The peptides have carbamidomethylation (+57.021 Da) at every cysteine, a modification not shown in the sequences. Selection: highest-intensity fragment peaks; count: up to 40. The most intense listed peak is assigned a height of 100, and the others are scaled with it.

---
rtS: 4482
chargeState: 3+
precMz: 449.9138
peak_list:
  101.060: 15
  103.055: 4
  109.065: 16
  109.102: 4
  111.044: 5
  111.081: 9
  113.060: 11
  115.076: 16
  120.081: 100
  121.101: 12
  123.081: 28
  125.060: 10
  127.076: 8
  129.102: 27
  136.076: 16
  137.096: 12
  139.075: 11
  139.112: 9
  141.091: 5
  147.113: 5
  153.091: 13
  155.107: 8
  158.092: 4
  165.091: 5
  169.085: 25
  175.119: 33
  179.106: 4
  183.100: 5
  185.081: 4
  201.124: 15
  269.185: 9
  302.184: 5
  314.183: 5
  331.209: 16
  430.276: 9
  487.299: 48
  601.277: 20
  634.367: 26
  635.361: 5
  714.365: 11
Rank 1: ISADVDLFQIAR (confidence 90%)
Molecular formula: C60H98N16O19
Precursor mass error: +0.1 ppm
Source protein: AAA+ ATPase domain-containing protein (PHATRDRAFT_41850, B7FUQ8)
Residues: 316-327
Taxon: Phaeodactylum tricornutum
Measured neutral mass: 1346.720 Da
Ions assigned: 175.119 (y1+); 487.299 (y4+); 634.367 (y5+); 201.124 (b2+); 601.277 (b6+); 714.365 (b7+); 158.092 (y1-NH3+); 120.081 (imm F)

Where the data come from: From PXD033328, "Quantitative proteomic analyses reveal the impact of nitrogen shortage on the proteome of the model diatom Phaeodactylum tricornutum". Material from Phaeodactylum tricornutum was analysed. Sample conditions: strain: Pt1 CCMP2561; material: cells; time: 7 days. Digestion: trypsin. Instrument: Q Exactive HF; fragmentation: HCD.